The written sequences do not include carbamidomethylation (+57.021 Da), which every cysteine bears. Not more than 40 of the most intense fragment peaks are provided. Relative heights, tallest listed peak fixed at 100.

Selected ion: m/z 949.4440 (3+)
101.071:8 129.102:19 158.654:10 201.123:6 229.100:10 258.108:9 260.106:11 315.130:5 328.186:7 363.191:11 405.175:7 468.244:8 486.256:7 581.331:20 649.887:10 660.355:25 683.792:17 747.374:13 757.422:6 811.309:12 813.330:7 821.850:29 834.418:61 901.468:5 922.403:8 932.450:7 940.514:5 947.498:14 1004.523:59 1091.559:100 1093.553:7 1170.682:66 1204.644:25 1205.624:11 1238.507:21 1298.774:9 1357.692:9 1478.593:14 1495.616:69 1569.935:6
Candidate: MQQNGHDPSSGVQEFISGISSPSLSEK (99%)
Modifications: none
Error: -3.0 ppm
Explained intensity: 71%
Bond coverage: 13 of 26
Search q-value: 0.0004
From protein: Up-regulator of cell proliferation (URGCP, Q8TCY9)
Location: 537-563
Precursor neutral mass: 2845.310 Da
Residues the ladder does not order: M1-Q2, Q3-D7, P8-V12, P22-L24, S25-K27
Annotation:
101.071 8 imm Q
129.102 19 y1-H2O
158.654 10 ?
201.123 6 int(IS)
229.100 10 ?
258.108 9 int(QE)
260.106 11 b2
315.130 5 ?
328.186 7 ?
363.191 11 y3
405.175 7 int(QEF)
468.244 8 ?
486.256 7 ?
581.331 20 ?
649.887 10 ?
660.355 25 y6
683.792 17 b13^2
747.374 13 y7
757.422 6 ?
811.309 12 b7
813.330 7 b15-NH3^2
821.850 29 b15^2
834.418 61 y8
901.468 5 ?
922.403 8 ?
932.450 7 ?
940.514 5 ?
947.498 14 y9
1004.523 59 y10
1091.559 100 y11
1093.553 7 ?
1170.682 66 ?
1204.644 25 y12
1205.624 11 ?
1238.507 21 b12
1298.774 9 ?
1357.692 9 ?
1478.593 14 b14-NH3
1495.616 69 b14
1569.935 6 ?

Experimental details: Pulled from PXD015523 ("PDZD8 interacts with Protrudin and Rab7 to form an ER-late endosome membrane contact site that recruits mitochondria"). The sample originates from Homo sapiens. Sample details: strain: HCT116; material: cells; treatment: DSP crosslinking; extract: immunoprecipitation, on-bead tryptic digest. Proteolysis was carried out with trypsin. The instrument was Q Exactive Plus. Multiply charged fragments may be listed at their singly charged m/z, since the data were charge-deconvoluted.